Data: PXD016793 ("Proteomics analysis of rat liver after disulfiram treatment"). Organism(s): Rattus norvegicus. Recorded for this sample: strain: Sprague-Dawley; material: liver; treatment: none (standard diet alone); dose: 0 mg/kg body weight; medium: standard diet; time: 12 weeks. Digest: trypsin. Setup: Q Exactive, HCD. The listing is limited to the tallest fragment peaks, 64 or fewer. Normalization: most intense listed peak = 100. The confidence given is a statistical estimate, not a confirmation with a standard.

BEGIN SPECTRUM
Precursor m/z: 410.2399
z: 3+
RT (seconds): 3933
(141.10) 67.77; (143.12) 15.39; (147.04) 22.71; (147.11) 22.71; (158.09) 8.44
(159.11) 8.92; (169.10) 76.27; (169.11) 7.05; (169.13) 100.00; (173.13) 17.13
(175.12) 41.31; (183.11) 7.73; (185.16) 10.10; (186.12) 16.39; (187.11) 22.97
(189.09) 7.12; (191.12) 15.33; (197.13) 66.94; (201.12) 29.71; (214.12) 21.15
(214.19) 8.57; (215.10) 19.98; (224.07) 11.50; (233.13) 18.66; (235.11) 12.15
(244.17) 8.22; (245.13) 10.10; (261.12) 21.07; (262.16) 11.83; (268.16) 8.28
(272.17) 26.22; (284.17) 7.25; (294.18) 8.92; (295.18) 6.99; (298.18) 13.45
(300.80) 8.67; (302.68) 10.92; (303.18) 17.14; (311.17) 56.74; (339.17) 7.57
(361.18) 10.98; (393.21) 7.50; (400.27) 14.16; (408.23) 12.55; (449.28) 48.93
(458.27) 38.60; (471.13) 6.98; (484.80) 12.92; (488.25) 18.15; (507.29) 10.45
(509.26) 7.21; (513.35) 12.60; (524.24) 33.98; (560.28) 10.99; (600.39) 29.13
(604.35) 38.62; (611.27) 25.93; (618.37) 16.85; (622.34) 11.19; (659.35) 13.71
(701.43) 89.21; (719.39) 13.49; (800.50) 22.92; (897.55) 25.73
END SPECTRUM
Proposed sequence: YPAPVTSLKPR (confident)
Modifications: none
Molecular formula: C57H93N15O15
Calculated mass: 1227.6976 Da
Order taken from the database: Y1-P2
Peak identities: y1-NH3 158.09 | y1 175.12 | a2 233.13 | b2 261.12 | APV internal 268.16 | y2 272.17 | PVT internal 298.18 | y3 400.27 | y8++ 449.28 | y9++ 484.80 | y4 513.35 | y5 600.39 | y6 701.43 | y7 800.50 | y8 897.55